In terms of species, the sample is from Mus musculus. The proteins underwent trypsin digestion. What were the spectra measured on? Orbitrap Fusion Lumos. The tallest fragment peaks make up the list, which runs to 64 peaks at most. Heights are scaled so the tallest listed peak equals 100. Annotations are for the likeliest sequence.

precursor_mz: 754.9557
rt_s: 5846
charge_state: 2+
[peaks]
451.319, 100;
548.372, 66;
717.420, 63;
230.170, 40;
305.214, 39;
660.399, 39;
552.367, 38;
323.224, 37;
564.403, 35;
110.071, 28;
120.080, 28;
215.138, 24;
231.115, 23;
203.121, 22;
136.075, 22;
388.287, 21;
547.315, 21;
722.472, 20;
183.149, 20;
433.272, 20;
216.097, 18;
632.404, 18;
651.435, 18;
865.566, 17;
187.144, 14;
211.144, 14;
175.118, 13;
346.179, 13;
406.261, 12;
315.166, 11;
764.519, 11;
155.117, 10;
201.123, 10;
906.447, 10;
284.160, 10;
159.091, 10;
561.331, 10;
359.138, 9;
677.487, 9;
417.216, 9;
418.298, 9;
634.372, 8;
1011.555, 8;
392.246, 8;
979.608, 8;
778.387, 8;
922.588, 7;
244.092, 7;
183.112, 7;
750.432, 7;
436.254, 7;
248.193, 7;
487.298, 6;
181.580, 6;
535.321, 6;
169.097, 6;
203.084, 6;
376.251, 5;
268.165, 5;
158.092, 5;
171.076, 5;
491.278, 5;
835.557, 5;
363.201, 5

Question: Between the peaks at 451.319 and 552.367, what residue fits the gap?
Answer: Peak-to-peak difference 101.048; matches threonine (T), residue mass 101.048.

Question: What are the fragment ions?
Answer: 451.32 is y1, 552.37 is y2, 651.44 is y3, 722.47 is y4, 835.56 is y5, 922.59 is y6, 979.61 is y7, 215.14 is b2, 346.18 is b3, 417.22 is b4, 187.14 is a2, 305.21 is tag ion

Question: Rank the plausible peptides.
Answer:
- TLMALGSLAVTK[TMTpro]	99%

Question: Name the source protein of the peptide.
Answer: Transgelin (Tagln, P37804), residues 129 to 140.

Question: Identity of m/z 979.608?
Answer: m/z 979.608 is due to y7, that is, the last 7 residues (GSLAVTK), charge 1+.

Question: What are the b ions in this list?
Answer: b2, b3 and b4.